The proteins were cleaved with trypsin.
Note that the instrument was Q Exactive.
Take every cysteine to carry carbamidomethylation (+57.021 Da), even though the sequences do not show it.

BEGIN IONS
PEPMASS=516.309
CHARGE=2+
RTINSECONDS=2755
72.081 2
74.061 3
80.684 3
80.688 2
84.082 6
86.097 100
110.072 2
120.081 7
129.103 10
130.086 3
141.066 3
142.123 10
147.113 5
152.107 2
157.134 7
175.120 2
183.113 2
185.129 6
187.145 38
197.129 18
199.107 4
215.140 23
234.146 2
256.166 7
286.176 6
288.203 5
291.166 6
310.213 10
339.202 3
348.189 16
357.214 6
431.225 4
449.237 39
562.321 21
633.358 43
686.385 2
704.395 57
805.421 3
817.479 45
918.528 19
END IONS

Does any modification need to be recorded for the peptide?
Negative.

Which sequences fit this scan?
#1 ITLAAITGGSK (confidence 0.99)

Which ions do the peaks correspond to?
immonium T (74.061), immonium K-NH3 (84.082), immonium L/I (86.097), y1-H2O (129.103), y1-NH3 (130.086), y1 (147.113), LA-CO internal (157.134), LA internal (185.129), a2 (187.145), b2-H2O (197.129), b2 (215.140), y2 (234.146), LAA internal (256.166), TLA internal (286.176), y3 (291.166), b3-H2O (310.213), y4 (348.189), TLAA internal (357.214), y5-H2O (431.225), y5 (449.237), y6 (562.321), y7 (633.358), y8-H2O (686.385), y8 (704.395), y9 (817.479), y10 (918.528)

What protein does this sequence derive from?
Cytosol non-specific dipeptidase (FUT82_00095, A0AAE6IR28, Treponema phagedenis), residues 242 to 252.